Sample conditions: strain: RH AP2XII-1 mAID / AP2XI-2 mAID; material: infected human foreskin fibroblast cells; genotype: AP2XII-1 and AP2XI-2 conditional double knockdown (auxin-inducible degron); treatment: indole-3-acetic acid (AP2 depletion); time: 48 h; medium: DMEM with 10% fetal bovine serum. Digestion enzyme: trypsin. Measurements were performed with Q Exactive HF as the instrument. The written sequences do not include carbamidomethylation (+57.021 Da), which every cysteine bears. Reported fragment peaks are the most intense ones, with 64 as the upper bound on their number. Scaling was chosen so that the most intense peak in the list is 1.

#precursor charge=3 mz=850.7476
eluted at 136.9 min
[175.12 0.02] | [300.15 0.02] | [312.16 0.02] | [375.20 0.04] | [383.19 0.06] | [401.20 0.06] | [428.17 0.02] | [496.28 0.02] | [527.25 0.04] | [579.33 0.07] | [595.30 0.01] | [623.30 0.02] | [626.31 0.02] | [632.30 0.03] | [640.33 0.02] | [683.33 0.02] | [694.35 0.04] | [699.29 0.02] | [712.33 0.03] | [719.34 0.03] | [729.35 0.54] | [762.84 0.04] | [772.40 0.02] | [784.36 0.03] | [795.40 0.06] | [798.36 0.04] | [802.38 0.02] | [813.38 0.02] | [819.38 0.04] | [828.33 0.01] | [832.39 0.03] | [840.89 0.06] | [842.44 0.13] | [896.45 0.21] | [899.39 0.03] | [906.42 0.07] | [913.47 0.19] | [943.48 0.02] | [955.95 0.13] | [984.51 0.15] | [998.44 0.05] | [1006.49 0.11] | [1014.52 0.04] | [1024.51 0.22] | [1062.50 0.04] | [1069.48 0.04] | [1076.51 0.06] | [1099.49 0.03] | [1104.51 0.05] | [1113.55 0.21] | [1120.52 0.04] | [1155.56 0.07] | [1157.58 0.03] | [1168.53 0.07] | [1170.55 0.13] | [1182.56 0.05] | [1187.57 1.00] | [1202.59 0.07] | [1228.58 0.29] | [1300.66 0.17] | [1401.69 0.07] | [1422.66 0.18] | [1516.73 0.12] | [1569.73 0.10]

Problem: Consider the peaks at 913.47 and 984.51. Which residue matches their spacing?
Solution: The two peaks differ by 71.04; this matches alanine (A), residue mass 71.04.

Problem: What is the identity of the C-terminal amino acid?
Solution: Arginine (R)

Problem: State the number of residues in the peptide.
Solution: The peptide is 24 residues long.

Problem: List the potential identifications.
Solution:
- LPTDNVVNQFGHDEAALPAADAER - 0.99

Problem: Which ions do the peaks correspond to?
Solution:
175.12 → y1
375.20 → y3
527.25 → internal-PTDNV
623.30 → b6-NH3
626.31 → internal-PTDNVV
632.30 → y6
640.33 → b6
683.33 → y13++
712.33 → y7-NH3
719.34 → b13++
729.35 → y7
819.38 → b15++
840.89 → y16-NH3++
842.44 → y8
896.45 → y9-NH3
906.42 → y17++
913.47 → y9
955.95 → y18++
984.51 → y10
1062.50 → y20++
1113.55 → y11
1170.55 → y22++
1228.58 → y12
1422.66 → y14
1569.73 → y15

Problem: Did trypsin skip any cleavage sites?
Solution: No.

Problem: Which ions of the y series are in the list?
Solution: y1, y3, y6, y7, y8, y9, y10, y11, y12, y13, y14, y15, y17, y18, y20 and y22.

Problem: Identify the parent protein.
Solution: inorganic diphosphatase (TGVEG_283830, V4Z933, Toxoplasma gondii), residues 379 to 402; it is shared, with other genes numbering 1.

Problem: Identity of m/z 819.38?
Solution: mz=819.38; ion=b15++; description=the first 15 residues (LPTDNVVNQFGHDEA), charge 2+